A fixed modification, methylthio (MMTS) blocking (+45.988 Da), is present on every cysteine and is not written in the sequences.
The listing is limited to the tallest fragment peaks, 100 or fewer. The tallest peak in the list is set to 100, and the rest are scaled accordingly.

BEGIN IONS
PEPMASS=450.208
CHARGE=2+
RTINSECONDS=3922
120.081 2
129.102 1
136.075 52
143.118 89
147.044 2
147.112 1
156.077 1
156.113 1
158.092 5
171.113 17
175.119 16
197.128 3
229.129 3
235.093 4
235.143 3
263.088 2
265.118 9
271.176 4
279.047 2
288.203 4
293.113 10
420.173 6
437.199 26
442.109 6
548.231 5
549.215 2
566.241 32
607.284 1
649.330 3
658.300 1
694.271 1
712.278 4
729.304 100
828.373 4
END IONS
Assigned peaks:
175.119	y1
288.203	y2
437.199	y3
566.241	y4
729.304	y5
828.373	y6
171.113	b2
158.092	y1-17
271.176	y2-17
420.173	y3-17
548.231	y4-18
549.215	y4-17
712.278	y5-17
143.118	a2
235.093	int CL-28
263.088	int CL
265.118	int YE-28
279.047	int EC
293.113	int YE
442.109	int YEC
136.075	Y immonium
Possible peptides:
1. AVYECLR - confident, 99%
PTMs: only the fixed ones
Chemical formula: C38H62N10O11S2
Matched intensity: 94%
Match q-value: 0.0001
Observed mass: 898.401 Da

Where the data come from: The sample was obtained from Marchantia polymorpha. Proteins were digested with trypsin. Fragment spectra were generated by HCD and measured on Orbitrap Exploris 480.